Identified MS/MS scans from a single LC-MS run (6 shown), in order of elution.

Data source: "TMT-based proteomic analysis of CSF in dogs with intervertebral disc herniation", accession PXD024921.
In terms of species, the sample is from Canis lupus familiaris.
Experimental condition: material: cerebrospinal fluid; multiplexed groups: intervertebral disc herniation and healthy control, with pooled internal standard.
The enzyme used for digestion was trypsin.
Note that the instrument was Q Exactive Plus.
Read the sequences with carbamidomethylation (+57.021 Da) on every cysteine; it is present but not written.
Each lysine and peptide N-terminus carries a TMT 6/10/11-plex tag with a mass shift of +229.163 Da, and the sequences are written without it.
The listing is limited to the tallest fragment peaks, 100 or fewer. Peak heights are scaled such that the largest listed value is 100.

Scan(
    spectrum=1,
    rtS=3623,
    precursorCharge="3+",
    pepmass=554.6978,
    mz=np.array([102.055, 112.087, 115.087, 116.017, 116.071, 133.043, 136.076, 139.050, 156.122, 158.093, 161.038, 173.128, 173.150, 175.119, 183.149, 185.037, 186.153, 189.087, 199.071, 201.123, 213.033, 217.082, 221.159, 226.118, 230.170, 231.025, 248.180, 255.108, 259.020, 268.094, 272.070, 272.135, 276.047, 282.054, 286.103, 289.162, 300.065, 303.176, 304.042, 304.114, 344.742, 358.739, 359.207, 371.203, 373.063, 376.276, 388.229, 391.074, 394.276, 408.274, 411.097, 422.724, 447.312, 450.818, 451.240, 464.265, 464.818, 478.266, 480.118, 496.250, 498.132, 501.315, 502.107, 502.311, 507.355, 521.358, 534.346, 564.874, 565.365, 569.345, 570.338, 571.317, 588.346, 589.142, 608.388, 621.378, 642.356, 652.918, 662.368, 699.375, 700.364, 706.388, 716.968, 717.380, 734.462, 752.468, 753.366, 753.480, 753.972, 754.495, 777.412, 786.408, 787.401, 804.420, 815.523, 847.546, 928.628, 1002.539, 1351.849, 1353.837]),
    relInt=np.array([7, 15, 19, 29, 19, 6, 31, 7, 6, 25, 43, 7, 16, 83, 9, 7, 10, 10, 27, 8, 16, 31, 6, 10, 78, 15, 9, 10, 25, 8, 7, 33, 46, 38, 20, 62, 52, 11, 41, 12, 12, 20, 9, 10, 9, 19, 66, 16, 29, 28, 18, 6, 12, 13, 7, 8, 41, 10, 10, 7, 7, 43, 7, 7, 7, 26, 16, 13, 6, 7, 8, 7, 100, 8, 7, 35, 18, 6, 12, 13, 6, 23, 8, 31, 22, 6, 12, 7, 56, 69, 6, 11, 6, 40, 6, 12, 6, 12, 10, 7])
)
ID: EKVLLSSAK
Probability correct: 0.90
Elemental formula: C67[13C]12H139N14[15N]3O20
Bond coverage: 7 of 8
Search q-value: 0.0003
Residues the ladder does not order: E1-K2
Fragment ions: 102.055 immonium E; 230.170 whole tag; 358.739 b2²⁺; 376.276 y1; 408.274 b3²⁺; 447.312 y2; 464.818 b4²⁺; 521.358 b5²⁺; 534.346 y3; 564.874 b6²⁺; 608.388 b7²⁺; 621.378 y4; 734.462 y5; 847.546 y6; 928.628 b4

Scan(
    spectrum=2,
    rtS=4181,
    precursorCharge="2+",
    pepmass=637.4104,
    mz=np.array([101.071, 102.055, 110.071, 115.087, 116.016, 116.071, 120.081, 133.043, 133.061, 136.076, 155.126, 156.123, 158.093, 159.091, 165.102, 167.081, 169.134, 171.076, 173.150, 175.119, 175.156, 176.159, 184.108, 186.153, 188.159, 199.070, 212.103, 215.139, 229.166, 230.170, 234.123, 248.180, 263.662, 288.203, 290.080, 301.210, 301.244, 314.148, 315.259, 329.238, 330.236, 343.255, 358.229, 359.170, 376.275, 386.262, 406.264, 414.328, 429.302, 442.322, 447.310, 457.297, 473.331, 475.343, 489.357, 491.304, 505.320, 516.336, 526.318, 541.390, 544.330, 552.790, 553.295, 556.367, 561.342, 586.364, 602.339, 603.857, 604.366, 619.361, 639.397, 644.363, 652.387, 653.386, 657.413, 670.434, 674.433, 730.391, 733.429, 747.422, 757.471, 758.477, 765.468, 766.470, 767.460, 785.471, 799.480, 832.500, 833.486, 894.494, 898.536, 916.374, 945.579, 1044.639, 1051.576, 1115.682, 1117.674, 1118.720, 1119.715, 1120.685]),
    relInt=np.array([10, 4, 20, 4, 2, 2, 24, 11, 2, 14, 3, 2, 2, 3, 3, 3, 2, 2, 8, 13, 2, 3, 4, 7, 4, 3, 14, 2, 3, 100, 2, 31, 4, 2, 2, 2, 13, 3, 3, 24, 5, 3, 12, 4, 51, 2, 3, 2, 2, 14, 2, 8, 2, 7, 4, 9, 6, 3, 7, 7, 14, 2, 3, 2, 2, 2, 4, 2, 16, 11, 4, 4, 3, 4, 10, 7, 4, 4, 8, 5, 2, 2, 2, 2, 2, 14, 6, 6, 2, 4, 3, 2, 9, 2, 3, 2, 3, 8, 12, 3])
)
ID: VLVEEVK
Probability correct: 0.99
Elemental formula: C53[13C]8H106N10[15N]2O16
Bond coverage: 6 of 6
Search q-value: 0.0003
Residues the ladder does not order: none
Fragment ions: 102.055 immonium E; 230.170 whole tag; 301.244 a1; 329.238 b1; 376.275 y1; 414.328 a2; 442.322 b2; 475.343 y2; 541.390 b3; 670.434 b4; 733.429 y4; 799.480 b5; 832.500 y5; 898.536 b6; 945.579 y6

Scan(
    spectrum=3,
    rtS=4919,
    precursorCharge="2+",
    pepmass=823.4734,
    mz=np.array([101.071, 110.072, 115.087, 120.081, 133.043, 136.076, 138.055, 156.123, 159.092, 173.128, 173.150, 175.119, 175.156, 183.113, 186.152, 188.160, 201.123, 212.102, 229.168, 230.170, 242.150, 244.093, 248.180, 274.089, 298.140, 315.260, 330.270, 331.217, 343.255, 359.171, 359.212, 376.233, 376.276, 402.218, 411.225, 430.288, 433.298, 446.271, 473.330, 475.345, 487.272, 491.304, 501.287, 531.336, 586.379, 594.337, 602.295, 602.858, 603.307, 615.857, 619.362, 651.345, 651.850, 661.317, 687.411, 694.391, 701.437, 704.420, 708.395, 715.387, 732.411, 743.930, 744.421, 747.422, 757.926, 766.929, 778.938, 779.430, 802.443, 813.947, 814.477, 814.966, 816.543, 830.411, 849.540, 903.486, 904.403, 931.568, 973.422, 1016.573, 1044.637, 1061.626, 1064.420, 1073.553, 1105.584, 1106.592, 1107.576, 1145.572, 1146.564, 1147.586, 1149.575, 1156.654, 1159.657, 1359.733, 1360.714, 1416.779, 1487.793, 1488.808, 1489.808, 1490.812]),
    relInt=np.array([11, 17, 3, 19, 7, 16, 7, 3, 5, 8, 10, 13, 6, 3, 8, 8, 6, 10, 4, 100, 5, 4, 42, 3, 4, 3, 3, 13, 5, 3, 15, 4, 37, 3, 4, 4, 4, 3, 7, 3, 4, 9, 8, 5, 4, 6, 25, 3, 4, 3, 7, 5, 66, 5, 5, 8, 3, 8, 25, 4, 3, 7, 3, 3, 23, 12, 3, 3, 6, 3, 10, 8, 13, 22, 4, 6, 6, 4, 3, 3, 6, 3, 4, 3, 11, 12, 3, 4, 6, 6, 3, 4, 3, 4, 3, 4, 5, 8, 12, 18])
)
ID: EQDIDKDLVI
Probability correct: 0.99
Elemental formula: C67[13C]8H126N14[15N]2O24
Bond coverage: 9 of 9
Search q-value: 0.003
Residues the ladder does not order: none
Fragment ions: 101.071 immonium Q; 230.170 whole tag; 331.217 a1; 359.212 b1; 487.272 b2; 586.379 IDK internal; 594.337 b6²⁺; 602.295 b3; 651.850 b7²⁺; 708.395 b8²⁺; 715.387 b4; 757.926 b9²⁺; 814.477 p-H2O²⁺; 814.966 p-NH3²⁺; 816.543 y5; 830.411 b5; 931.568 y6; 1044.637 y7; 1159.657 y8

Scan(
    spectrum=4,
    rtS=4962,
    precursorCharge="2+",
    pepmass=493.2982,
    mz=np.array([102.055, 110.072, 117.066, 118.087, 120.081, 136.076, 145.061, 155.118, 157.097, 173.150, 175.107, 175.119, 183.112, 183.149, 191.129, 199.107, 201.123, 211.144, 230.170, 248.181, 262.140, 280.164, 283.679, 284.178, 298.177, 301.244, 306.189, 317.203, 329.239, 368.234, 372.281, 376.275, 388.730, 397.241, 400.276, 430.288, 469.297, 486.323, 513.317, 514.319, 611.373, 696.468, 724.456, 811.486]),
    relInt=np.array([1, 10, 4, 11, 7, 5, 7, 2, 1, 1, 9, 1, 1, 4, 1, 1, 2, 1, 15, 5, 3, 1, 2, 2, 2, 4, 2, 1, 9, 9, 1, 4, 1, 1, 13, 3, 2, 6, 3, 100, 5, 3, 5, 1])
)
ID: VANPLSGV
Probability correct: 0.99
Elemental formula: C41[13C]4H77N10[15N]O13
Bond coverage: 7 of 7
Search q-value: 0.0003
Residues the ladder does not order: none
Fragment ions: 117.066 SG-CO internal; 118.087 y1; 145.061 SG internal; 157.097 y2-H2O; 175.107 y2; 183.112 LS-H2O internal; 183.149 PL-CO internal; 201.123 LS internal; 211.144 PL internal; 230.170 whole tag; 262.140 y3; 280.164 PLS-H2O internal; 298.177 PLS internal; 301.244 a1; 329.239 b1; 372.281 a2; 400.276 b2; 486.323 a3; 514.319 b3; 611.373 b4; 724.456 b5; 811.486 b6

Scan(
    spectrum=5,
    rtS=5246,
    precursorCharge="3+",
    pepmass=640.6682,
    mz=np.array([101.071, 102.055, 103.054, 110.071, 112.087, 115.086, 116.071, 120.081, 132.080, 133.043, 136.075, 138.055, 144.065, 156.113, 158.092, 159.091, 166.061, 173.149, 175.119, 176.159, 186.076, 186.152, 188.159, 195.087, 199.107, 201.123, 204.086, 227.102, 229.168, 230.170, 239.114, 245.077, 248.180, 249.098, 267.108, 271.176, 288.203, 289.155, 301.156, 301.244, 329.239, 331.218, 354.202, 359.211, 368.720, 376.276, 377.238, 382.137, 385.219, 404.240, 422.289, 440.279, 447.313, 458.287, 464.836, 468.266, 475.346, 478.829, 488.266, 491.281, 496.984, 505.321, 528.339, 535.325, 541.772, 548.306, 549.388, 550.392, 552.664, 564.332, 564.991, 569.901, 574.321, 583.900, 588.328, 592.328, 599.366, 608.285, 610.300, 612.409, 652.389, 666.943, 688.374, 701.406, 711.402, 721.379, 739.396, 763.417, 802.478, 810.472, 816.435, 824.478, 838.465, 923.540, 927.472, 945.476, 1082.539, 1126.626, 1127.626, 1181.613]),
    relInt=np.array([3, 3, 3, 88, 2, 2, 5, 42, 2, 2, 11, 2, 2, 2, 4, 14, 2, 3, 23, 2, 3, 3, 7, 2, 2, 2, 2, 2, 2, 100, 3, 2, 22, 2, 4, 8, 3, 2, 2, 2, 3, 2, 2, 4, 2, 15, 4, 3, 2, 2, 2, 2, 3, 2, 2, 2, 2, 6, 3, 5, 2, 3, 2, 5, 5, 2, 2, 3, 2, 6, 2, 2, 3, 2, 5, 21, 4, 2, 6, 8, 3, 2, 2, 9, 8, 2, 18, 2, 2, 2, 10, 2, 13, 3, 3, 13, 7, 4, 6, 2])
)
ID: FNTFVHEDIWNIR
Probability correct: 0.99
Elemental formula: C87[13C]4H131N22[15N]O23
Bond coverage: 11 of 12
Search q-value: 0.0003
Residues the ladder does not order: W10-N11
Fragment ions: 102.055 immonium E; 110.071 immonium H; 112.087 immonium R-NH3; 120.081 immonium F; 158.092 y1-NH3; 159.091 immonium W; 175.119 y1; 230.170 whole tag; 239.114 HE-CO internal; 245.077 ED internal; 249.098 HE-H2O internal; 267.108 HE internal; 271.176 y2-NH3; 288.203 y2; 377.238 b1; 382.137 HED internal; 385.219 y3-NH3; 488.266 b6²⁺; 491.281 b2; 541.772 y8²⁺; 564.332 a3; 574.321 b3-H2O; 588.328 y4; 592.328 b3; 610.300 b8²⁺; 701.406 y5; 711.402 a4; 739.396 b4; 810.472 a5; 816.435 y6; 838.465 b5; 927.472 y7-H2O; 945.476 y7; 1082.539 y8; 1181.613 y9

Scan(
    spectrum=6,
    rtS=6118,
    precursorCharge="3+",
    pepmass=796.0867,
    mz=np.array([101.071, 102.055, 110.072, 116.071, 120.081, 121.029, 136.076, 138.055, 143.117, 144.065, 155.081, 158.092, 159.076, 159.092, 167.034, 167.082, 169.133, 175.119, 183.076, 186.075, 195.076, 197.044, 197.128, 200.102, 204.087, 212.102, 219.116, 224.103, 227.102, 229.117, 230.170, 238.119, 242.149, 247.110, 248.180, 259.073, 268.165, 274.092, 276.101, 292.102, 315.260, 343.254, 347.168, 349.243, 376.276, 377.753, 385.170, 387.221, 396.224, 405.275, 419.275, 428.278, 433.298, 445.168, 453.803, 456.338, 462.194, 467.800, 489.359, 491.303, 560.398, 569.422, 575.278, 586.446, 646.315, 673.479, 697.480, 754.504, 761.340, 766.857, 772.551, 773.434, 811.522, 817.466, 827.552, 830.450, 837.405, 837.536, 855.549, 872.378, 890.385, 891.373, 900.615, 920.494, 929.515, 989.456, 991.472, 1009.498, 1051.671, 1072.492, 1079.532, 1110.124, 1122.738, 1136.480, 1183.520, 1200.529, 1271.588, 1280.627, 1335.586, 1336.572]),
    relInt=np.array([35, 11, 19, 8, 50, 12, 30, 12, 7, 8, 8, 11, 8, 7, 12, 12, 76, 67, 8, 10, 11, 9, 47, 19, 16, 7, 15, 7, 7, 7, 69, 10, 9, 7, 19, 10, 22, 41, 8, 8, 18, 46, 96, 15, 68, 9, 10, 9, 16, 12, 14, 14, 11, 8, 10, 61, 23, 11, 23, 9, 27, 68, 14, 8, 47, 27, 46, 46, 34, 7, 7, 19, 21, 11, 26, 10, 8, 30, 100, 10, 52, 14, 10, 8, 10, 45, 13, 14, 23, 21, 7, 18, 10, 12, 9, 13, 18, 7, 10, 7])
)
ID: ILLQGTPVAQM[Oxidation]VEDAIDGDR
Probability correct: 0.99
Elemental formula: C99[13C]4H173N26[15N]O35S
Bond coverage: 16 of 19
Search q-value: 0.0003
Residues the ladder does not order: P7-V8, A9-Q10, G18-D19
Fragment ions: 101.071 immonium Q; 102.055 immonium E; 158.092 y1-NH3; 159.076 GT internal; 169.133 PV-CO internal; 175.119 y1; 197.128 PV internal; 200.102 AQ internal; 219.116 M[Oxidation]V-CO internal; 229.117 VE internal; 230.170 whole tag; 242.149 LQ internal; 247.110 M[Oxidation]V internal; 268.165 PVA internal; 276.101 QM[Oxidation] internal; 315.260 a1; 343.254 b1; 347.168 y3; 396.224 PVAQ internal; 445.168 y4-NH3; 456.338 b2; 462.194 y4; 569.422 b3; 575.278 y5; 646.315 y6; 697.480 b4; 754.504 b5; 761.340 y7; 827.552 a6; 837.536 b6-H2O; 855.549 b6; 872.378 y8-H2O; 890.385 y8; 989.456 y9; 1051.671 b8; 1072.492 y10-CH4SO; 1136.480 y10; 1271.588 y12-CH4SO; 1335.586 y12